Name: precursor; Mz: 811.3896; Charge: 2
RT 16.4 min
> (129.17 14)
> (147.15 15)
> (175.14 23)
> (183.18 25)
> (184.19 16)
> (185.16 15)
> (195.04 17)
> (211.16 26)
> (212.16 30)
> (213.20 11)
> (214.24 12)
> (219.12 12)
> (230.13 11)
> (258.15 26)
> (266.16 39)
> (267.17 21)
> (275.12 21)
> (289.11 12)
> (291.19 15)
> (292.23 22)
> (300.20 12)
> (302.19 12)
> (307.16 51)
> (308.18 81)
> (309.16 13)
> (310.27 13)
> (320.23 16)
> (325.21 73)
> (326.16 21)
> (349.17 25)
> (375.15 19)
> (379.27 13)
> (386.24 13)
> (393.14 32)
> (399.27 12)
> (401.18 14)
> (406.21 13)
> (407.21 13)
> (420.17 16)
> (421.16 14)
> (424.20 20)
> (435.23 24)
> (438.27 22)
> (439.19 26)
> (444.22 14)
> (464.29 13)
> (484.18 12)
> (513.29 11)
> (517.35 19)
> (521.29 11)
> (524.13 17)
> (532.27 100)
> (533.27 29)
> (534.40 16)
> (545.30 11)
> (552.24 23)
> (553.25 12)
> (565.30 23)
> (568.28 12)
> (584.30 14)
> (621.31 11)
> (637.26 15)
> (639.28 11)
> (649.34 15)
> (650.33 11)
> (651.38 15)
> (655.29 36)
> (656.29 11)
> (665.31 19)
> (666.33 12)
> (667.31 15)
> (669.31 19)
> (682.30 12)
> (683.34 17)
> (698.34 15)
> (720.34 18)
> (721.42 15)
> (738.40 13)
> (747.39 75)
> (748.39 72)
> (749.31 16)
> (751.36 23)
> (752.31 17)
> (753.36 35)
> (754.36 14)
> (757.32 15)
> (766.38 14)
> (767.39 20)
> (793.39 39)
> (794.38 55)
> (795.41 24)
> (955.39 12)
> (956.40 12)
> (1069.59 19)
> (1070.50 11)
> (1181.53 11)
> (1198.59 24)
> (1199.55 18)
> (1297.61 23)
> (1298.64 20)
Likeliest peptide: NPIVENGQTHPC[+57.0215]QK
Match confidence: high, 99%
Mods: carbamidomethylation on C12 | Calculated monoisotopic mass: 1620.7678 Da | Mass error: -2.0 ppm | Backbone bonds with an ion: 10 of 13 | Source protein: Transportin-3 (TNPO3, Q9Y5L0) | Protein's organism: Homo sapiens | Observed mass: 1620.765 Da | Stretches of unproven order: N1-P2, G7-T9
Labelled peaks:
* 129.17 = y1-H2O
* 147.15 = y1
* 195.04 = b2-NH3
* 212.16 = b2
* 258.15 = y2-NH3
* 275.12 = y2
* 307.16 = b3-H2O
* 308.18 = b3-NH3
* 325.21 = b3
* 406.21 = b4-H2O
* 424.20 = b4
* 435.23 = y3
* 532.27 = y4
* 533.27 = y4 isotope
* 639.28 = a6
* 649.34 = b6-H2O or y11++
* 667.31 = b6
* 669.31 = y5
* 753.36 = y6-NH3
* 754.36 = y6-NH3 isotope
* 955.39 = y8
* 1069.59 = y9
* 1070.50 = y9 isotope
* 1181.53 = y10-NH3
* 1198.59 = y10
* 1199.55 = y10 isotope
* 1297.61 = y11
* 1298.64 = y11 isotope

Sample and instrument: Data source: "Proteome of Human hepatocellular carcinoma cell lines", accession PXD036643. Organism: Homo sapiens. Conditions of this sample: run type: fraction series; strain: HCCLM3; material: cultured cells; health: hepatocellular carcinoma; medium: DMEM with 10% fetal bovine serum; extract: whole-cell lysate tryptic peptides, high-pH reversed-phase fractionated; fraction: 2. Protease: trypsin. MS/MS on Q Exactive HF, fragmentation by HCD. MS2 resolution: low (0.5 m/z tolerance).